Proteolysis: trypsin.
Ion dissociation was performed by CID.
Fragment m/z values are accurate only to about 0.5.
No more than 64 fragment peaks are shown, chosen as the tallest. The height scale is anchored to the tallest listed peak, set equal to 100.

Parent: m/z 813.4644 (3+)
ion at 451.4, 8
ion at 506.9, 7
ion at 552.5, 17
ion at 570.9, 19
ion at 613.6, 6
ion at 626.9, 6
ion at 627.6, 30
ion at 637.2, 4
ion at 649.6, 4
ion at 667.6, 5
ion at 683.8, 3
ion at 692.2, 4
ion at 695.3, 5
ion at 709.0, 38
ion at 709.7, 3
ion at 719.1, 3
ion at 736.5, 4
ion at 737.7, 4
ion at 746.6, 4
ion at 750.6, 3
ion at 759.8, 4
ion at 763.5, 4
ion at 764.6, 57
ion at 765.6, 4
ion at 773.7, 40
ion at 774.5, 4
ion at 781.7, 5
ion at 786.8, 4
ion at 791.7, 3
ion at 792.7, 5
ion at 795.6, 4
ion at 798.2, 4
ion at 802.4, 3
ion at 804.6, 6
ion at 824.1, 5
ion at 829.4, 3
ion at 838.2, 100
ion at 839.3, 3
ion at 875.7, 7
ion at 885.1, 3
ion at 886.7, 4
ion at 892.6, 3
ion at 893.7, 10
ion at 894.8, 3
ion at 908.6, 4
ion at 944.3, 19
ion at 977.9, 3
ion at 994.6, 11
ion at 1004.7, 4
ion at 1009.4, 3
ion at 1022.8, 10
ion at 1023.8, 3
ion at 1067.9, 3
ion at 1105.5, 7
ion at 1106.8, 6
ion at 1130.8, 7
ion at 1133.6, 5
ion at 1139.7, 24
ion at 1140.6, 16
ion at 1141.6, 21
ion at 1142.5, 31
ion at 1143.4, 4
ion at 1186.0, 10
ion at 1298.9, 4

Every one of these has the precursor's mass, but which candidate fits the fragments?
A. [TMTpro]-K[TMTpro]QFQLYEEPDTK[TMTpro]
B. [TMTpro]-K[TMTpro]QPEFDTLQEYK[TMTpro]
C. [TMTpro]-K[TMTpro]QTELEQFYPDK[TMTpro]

Pick A, [TMTpro]-K[TMTpro]QFQLYEEPDTK[TMTpro]. Per candidate, the matched b and y ions number 20 for A, 3 for B and 4 for C.

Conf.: very high
Explained peaks: 451.4 is y1; 552.5 is y2; 667.6 is y3; 764.6 is y4; 893.7 is y5; 1022.8 is y6; 1186.0 is y7; 1298.9 is y8; 737.7 is b1; 570.9 is b4++; 627.6 is b5++; 709.0 is b6++; 773.7 is b7++; 838.2 is b8++; 886.7 is b9++; 944.3 is b10++; 994.6 is b11++; 649.6 is y3-H2O; 746.6 is y4-H2O; 875.7 is y5-H2O; 765.6 is y4 iso1; 894.8 is y5 iso1; 1023.8 is y6 iso1